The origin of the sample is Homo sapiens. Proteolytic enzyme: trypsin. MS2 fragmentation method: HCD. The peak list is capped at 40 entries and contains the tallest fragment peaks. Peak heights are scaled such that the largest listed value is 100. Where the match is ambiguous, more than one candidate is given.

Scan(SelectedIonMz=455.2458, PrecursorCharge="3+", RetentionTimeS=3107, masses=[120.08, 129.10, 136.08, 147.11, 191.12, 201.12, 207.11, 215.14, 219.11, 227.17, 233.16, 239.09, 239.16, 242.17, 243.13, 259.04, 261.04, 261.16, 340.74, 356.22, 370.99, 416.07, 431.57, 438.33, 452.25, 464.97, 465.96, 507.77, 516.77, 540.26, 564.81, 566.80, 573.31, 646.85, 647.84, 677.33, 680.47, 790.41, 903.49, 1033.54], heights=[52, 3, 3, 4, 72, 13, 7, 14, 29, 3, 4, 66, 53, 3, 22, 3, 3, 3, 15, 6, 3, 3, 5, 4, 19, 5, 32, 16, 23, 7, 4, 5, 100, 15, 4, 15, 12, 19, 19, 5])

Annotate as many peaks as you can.
120.08 = F immonium, 129.10 = y1-H2O, 136.08 = Y immonium, 147.11 = y1, 191.12 = a2, 215.14 = internal-LE-CO, 219.11 = b2, 227.17 = internal-IL, 233.16 = internal-FL-CO, 243.13 = internal-LE, 261.16 = internal-FL, 356.22 = internal-LEI, 431.57 = y10+++, 452.25 = y7++, 507.77 = y8-H2O++, 516.77 = y8++, 540.26 = y4, 573.31 = y9++, 646.85 = y10++, 677.33 = y5, 790.41 = y6, 903.49 = y7

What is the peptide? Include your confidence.
AFLEILHTYQ(deam)K (confidence 99%)